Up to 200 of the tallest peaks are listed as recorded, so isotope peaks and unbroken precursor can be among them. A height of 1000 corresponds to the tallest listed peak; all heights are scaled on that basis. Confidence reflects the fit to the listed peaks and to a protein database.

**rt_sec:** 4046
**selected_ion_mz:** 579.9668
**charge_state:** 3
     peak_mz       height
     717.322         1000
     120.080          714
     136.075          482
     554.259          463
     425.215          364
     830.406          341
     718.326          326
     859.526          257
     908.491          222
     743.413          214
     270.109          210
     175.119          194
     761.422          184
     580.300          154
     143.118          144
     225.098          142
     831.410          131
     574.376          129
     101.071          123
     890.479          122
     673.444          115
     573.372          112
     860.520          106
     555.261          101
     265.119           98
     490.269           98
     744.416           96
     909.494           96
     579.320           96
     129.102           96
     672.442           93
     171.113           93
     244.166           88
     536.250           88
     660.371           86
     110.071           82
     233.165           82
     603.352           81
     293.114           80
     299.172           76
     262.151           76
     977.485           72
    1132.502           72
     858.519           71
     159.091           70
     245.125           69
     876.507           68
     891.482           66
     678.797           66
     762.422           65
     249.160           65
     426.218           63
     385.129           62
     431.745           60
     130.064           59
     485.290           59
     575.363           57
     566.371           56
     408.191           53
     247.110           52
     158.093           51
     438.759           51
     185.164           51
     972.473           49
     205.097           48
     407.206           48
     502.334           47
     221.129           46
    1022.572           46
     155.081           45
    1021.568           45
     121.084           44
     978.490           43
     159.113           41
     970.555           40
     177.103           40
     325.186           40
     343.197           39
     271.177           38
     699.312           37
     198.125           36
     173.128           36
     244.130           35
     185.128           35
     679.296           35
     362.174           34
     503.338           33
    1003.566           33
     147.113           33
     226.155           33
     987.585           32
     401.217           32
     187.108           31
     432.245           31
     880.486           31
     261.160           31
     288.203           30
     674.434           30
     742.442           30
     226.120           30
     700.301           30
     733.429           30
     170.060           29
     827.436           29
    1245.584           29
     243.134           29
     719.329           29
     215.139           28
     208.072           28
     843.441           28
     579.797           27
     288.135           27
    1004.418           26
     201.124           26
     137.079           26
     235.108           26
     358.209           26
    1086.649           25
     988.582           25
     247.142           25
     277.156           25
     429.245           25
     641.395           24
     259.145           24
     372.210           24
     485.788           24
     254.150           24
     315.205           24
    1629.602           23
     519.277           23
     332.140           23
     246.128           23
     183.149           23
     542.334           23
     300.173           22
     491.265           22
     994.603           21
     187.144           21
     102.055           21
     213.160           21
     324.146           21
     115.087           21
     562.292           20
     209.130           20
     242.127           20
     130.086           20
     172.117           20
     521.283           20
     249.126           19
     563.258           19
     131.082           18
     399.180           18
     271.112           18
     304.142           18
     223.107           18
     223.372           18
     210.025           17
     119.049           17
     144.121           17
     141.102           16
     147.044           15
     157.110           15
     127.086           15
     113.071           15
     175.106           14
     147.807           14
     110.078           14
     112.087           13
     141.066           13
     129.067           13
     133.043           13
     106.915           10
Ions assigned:
m/z 175.119: y1 +R
m/z 262.151: y2 +S
m/z 425.215: y3 +Y
m/z 554.259: y4 +E
m/z 717.322: y5 +Y
m/z 830.406: y6 +L
m/z 244.130: b2 +KD
m/z 343.197: b3 +V
m/z 490.269: b4 +F
m/z 603.352: b5 +L
m/z 660.371: b6 +G
m/z 761.422: b7 +T
m/z 908.491: b8 +F
m/z 1021.568: b9 +L
m/z 157.110: y1-H2O
m/z 158.093: y1-NH3
m/z 245.125: y2-NH3
m/z 407.206: y3-H2O
m/z 408.191: y3-NH3
m/z 536.250: y4-H2O
m/z 699.312: y5-H2O
m/z 700.301: y5-NH3
m/z 226.120: b2-H2O
m/z 325.186: b3-H2O
m/z 743.413: b7-H2O
m/z 372.210: b7-H2O 2+
m/z 890.479: b8-H2O
m/z 1003.566: b9-H2O
m/z 315.205: a3
m/z 733.429: a7
m/z 143.118: int. LG-CO
m/z 171.113: int. LG
m/z 221.129: int. TF-CO
m/z 233.165: int. FL-CO
m/z 249.126: int. TF
m/z 249.160: int. LY-CO
m/z 261.160: int. FL
m/z 265.119: int. YE-CO
m/z 277.156: int. LY
m/z 293.114: int. YE
m/z 362.174: int. DVF
m/z 102.055: immonium E
m/z 112.087: immonium R-NH3
m/z 120.080: immonium F
m/z 136.075: immonium Y
m/z 121.084: immonium F isotope
m/z 137.079: immonium Y isotope
m/z 144.121: int. LG-CO isotope
m/z 172.117: int. LG isotope
m/z 246.128: y2-NH3 isotope
m/z 426.218: y3 isotope
m/z 555.261: y4 isotope
m/z 718.326: y5 isotope
m/z 719.329: y5 2nd isotope
m/z 744.416: b7-H2O isotope
m/z 762.422: b7 isotope
m/z 831.410: y6 isotope
m/z 891.482: b8-H2O isotope
m/z 909.494: b8 isotope
m/z 1022.572: b9 isotope
Possible sequences:
1. KDVFLGTFLYEYSR, 0.99
Modified residues: none; Matched intensity: 60%; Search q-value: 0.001; Organism: Zalophus californianus; Neutral mass: 1736.879 Da; Specificity: one end was not made by the enzyme

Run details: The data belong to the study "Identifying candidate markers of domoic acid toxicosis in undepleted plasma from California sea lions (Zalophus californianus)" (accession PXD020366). Biological source: Zalophus californianus. Recorded for this sample: material: plasma, undepleted. The protease used was trypsin. Spectra were acquired on Orbitrap Fusion Lumos.